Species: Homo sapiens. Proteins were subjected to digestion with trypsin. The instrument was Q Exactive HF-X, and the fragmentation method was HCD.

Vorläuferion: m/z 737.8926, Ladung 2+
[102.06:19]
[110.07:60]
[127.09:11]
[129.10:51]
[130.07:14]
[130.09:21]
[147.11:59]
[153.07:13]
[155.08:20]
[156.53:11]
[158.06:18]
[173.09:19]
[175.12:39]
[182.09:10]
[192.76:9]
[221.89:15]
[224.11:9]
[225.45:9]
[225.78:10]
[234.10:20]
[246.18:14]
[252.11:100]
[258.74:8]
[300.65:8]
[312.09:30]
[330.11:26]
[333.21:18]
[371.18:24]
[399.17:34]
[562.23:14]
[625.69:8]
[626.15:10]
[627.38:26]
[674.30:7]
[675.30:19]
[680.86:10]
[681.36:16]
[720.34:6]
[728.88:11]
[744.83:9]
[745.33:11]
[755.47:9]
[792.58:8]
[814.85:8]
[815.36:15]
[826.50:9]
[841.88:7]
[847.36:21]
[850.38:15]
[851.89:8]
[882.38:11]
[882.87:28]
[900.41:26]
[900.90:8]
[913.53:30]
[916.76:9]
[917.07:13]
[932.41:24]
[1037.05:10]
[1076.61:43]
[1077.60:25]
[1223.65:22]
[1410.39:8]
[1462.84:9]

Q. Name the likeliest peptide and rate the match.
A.
1) GGHFYSAKPEILR | 99%

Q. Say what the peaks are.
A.
y1: 175.12
y5: 627.38
y6: 755.47
y7: 826.50
y8: 913.53
y9: 1076.61
y10: 1223.65
y11^2: 680.86
b3: 252.11
b4: 399.17
b5: 562.23
b3-H2O: 234.10
a3: 224.11
a4: 371.18
parent-H2O^2: 728.88
imm. E: 102.06
imm. H: 110.07
y11^2 isotope: 681.36

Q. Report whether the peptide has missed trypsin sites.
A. Count: 0.

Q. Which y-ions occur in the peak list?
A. y1, y5, y6, y7, y8, y9, y10 and y11.